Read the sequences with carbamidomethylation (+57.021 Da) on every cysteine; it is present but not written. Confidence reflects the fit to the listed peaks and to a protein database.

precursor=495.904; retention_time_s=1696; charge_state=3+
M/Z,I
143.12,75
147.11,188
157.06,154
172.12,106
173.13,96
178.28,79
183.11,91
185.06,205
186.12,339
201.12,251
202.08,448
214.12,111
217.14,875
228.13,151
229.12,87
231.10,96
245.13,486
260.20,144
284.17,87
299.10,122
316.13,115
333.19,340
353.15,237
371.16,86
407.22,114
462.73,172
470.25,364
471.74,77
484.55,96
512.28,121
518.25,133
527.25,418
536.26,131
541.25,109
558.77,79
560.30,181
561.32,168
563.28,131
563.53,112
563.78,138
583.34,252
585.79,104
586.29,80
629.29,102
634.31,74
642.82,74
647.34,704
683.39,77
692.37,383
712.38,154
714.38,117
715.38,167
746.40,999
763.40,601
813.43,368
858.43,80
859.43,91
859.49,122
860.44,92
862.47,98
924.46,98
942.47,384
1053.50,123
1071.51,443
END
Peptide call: SNNVEETEIHWK
Confidence: almost certain, 99%
PTMs: none | Theoretical neutral mass: 1484.6896 Da | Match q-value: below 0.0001 | Residues whose order the peaks leave open: S1-N2
Marked peaks:
- 147.11: y1
- 185.06: b2-NH3
- 202.08: b2
- 299.10: b3-NH3
- 316.13: b3
- 333.19: y2
- 407.22: y6++
- 462.73: y7-H2O++
- 470.25: y3
- 471.74: y7++
- 527.25: y8-H2O++
- 536.26: y8++
- 583.34: y4
- 585.79: y9++
- 642.82: y10++
- 712.38: y5
- 813.43: y6
- 924.46: y7-H2O
- 942.47: y7
- 1053.50: y8-H2O
- 1071.51: y8

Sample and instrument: The study covers Homo sapiens and Mus musculus. Experimental condition: genotype: JMJD5 wild type. Digested with trypsin. Spectra were acquired by HCD fragmentation; the instrument was Orbitrap Fusion Lumos.